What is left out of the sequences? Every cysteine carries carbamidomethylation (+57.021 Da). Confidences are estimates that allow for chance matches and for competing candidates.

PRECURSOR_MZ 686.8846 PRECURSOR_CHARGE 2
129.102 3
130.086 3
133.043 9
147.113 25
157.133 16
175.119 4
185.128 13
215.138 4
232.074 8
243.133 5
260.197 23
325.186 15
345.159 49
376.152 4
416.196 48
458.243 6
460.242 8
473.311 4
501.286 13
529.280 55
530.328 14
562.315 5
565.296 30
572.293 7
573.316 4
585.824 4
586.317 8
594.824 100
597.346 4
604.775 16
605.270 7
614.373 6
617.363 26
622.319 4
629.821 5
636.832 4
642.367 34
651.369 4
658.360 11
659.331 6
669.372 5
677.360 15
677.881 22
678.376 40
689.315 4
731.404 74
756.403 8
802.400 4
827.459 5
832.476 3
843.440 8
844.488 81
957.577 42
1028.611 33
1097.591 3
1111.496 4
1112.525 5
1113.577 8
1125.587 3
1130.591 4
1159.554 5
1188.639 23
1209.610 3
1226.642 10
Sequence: AICALLNSGGGVIK
Confidence: confident, 99%
PTMs: only the fixed ones; Molecular formula: C59H105N17O18S; Calculated monoisotopic mass: 1371.7544 Da; Precursor mass error: +0.2 ppm; Observed mass: 1371.755 Da; Residues whose order the peaks leave open: G10-V12
Ions assigned: 594.82: y(12) 2+; 844.49: y(9); 731.40: y(8); 529.28: b(5); 345.16: b(3); 416.20: b(4); 957.58: y(10); 678.38: p-NH3 2+; 642.37: b(6); 1028.61: y(11); 617.36: y(7); 147.11: y(1); 1188.64: y(12); 260.20: y(2); 677.88: p-H2O 2+; 157.13: a(2); 530.33: y(6); 501.29: a(5); 185.13: b(2); 133.04: immonium C(cam); 586.32: y(12)-NH3 2+; 756.40: b(7); 843.44: b(8); 1113.58: b(12); 232.07: int(CA); 614.37: a(6); 458.24: int(ICAL); 827.46: y(9)-NH3; 585.82: y(12)-H2O 2+; 651.37: y(13) 2+; 473.31: y(5); 129.10: y(1)-H2O; 130.09: y(1)-NH3

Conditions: MS/MS fragmentation: HCD. The sample consists of synthetic peptides.